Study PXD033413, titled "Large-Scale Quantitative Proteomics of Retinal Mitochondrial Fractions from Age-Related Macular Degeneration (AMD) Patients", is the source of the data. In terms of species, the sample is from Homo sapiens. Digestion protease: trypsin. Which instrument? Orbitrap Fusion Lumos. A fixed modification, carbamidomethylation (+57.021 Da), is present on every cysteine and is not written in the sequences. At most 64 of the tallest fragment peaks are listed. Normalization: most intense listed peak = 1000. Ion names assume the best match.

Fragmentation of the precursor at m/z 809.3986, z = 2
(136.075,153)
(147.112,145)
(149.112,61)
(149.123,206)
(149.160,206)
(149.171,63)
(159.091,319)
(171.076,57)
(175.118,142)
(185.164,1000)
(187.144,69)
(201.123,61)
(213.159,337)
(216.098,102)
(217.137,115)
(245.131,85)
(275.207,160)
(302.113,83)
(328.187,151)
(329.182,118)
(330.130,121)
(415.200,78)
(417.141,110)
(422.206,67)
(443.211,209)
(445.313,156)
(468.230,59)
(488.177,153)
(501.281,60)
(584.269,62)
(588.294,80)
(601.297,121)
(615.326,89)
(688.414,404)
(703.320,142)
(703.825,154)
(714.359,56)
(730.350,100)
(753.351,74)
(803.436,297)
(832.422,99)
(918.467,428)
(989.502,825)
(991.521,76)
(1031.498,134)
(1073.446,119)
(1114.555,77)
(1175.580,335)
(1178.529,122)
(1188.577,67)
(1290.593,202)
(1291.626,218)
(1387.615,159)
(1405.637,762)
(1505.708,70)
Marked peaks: a2 = 185.164, y9 = 989.502, y12 = 1405.637, y8 = 918.467, y6 = 688.414, b2 = 213.159, y10 = 1175.580, Imm-W = 159.091, y7 = 803.436, b4 = 443.211, y11 = 1290.593, y2 = 275.207, y12-18 = 1387.615, y4 = 445.313, y12^2 isotope = 703.825, int. DDWA = 488.177, b3 = 328.187, y1 = 147.112, y12^2 = 703.320, int. VDD = 330.130, int. DDW = 417.141, int. DW = 302.113, y10^2 = 588.294
Peptide call: IVDDWAN(+0.98)DGWGLKK
Certainty: 99%
Calculated mass: 1616.7835 Da
Precursor mass error: -0.5 ppm
Bond coverage: 10 of 13
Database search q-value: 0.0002
Organism: Homo sapiens
Neutral mass: 1616.783 Da